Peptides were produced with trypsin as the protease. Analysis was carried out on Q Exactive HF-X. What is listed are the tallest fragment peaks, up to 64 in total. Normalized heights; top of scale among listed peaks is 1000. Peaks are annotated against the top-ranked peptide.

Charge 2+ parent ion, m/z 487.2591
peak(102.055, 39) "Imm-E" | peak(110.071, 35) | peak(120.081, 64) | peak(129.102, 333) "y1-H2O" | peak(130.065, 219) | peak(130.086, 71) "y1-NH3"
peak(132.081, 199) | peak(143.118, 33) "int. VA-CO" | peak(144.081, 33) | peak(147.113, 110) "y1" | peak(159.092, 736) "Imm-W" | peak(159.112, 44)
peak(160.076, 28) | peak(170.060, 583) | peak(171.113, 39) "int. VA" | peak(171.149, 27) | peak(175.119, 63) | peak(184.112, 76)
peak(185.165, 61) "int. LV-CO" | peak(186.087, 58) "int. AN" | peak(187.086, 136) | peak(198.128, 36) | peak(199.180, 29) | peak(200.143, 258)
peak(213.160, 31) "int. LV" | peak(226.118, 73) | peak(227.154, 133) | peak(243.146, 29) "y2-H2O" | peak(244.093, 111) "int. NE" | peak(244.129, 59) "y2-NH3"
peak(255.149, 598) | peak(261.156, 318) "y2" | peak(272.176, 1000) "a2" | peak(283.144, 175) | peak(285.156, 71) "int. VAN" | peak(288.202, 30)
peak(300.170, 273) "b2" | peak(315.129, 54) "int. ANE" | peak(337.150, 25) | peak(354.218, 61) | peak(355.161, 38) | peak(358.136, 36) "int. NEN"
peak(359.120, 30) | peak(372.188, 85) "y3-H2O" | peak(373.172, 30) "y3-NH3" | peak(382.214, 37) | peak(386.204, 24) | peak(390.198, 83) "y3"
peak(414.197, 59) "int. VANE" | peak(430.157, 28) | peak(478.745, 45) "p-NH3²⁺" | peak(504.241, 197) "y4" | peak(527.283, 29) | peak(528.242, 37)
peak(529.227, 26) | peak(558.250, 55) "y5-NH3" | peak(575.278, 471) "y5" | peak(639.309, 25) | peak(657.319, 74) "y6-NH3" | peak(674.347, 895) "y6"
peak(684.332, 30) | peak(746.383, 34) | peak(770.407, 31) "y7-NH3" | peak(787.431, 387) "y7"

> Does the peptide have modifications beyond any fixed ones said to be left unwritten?
No.

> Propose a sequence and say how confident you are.
WLVANENK (high)

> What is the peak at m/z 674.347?
The identity of the m/z 674.347 peak is y6: the last 6 residues (VANENK), charge 1+.

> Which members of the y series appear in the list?
y1, y2, y3, y4, y5, y6 and y7.